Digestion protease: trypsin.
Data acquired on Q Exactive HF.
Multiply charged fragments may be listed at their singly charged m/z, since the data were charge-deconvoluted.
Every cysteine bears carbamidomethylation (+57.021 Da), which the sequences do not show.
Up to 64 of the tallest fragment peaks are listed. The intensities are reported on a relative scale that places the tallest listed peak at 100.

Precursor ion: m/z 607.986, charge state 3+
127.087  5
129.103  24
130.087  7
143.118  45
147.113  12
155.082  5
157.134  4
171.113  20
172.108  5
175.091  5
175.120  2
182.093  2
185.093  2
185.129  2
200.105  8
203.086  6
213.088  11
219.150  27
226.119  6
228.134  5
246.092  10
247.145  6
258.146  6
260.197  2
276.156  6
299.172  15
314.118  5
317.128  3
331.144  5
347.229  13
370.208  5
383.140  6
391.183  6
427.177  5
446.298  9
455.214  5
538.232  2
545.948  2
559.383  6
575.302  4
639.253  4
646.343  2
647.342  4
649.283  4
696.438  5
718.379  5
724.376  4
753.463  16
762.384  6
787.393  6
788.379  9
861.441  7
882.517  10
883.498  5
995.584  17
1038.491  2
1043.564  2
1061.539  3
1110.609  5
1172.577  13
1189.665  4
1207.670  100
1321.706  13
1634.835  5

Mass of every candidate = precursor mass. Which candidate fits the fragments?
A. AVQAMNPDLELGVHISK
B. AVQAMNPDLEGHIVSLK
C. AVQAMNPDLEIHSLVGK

AVQAMNPDLEGHIVSLK (B). Matched b and y fragment ions: 12 for A, 15 for B and 11 for C.

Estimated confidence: 99%
Identified fragments:
129.103 → y1-H2O
130.087 → y1-NH3
143.118 → a2
147.113 → y1
171.113 → b2
172.108 → internal-QA-CO
175.091 → internal-AM-CO
185.093 → internal-PD-CO
200.105 → internal-QA
203.086 → internal-AM
213.088 → internal-PD
228.134 → internal-VQ
246.092 → internal-MN
260.197 → y2
299.172 → b3
317.128 → internal-AMN
331.144 → internal-QAM
347.229 → y3
370.208 → b4
446.298 → y4
455.214 → internal-PDLE
559.383 → y5
696.438 → y6
753.463 → y7
882.517 → y8
995.584 → y9
1110.609 → y10
1189.665 → y11-H2O
1207.670 → y11
1321.706 → y12
1634.835 → y15-NH3